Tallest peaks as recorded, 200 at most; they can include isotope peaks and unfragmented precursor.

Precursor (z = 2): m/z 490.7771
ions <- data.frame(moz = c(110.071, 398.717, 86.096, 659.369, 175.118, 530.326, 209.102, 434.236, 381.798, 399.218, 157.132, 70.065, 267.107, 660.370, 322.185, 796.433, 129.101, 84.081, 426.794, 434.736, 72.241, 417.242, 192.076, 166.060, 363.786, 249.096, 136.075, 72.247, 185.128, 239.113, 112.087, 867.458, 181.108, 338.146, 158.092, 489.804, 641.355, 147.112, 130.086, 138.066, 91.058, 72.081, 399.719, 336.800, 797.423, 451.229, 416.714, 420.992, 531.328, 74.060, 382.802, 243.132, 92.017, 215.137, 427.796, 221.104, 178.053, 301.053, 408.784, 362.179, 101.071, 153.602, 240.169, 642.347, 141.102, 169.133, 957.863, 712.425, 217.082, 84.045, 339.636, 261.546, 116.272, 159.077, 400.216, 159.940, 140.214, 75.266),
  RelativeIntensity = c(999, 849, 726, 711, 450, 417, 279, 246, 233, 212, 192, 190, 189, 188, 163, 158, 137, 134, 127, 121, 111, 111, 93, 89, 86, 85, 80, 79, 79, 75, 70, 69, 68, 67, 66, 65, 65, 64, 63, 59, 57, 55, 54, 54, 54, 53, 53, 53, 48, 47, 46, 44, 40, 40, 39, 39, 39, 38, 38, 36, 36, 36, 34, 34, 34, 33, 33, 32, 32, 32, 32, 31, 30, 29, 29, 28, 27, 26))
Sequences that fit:
  IAHEILER	0.99
Mods: none; Chemical formula: C43H73N13O13; Theoretical neutral mass: 979.5451 Da; Error: -5.5 ppm; Protein match: Bifunctional protein PyrR (pyrR, A0A0K2GFJ4); Position in protein: 28-35; Order not fixed by the main ion series: L6-E7
Peak identities:
y1: 175.118
y3: 417.242
y4: 530.326
y5: 659.369
y6: 796.433
y6^2: 398.717
y7: 867.458
y7^2: 434.236
b2: 185.128
b3: 322.185
b4: 451.229
y1-NH3: 158.092
y3-NH3: 400.216
y5-H2O: 641.355
y5-NH3: 642.347
a2: 157.132
int AH-CO: 181.108
int AH: 209.102
int EI-CO: 215.137
int HE-CO: 239.113
int EI: 243.132
int HE-H2O: 249.096
int HE: 267.107
int AHE: 338.146
Imm-E-H2O: 84.045
Imm-L/I: 86.096
Imm-H: 110.071
Imm-R-NH3: 112.087
y6^2 iso1: 399.218
y6^2 iso2: 399.719
y7^2 iso1: 434.736
y4 iso1: 531.328
y5 iso1: 660.370

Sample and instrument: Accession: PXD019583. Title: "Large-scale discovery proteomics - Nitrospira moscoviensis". The analysed material came from Nitrospira moscoviensis. Recorded for this sample: run type: fraction series; strain: M-1; genome: NZ_CP011801.1; material: cells; medium: NOB mineral salts medium with nitrite; setting: membrane bioreactor, steady state; extract: soluble protein fraction, high pH reversed-phase fractionated; fraction: high pH fraction 2. Proteins were cut into peptides with trypsin. Acquired on Q Exactive.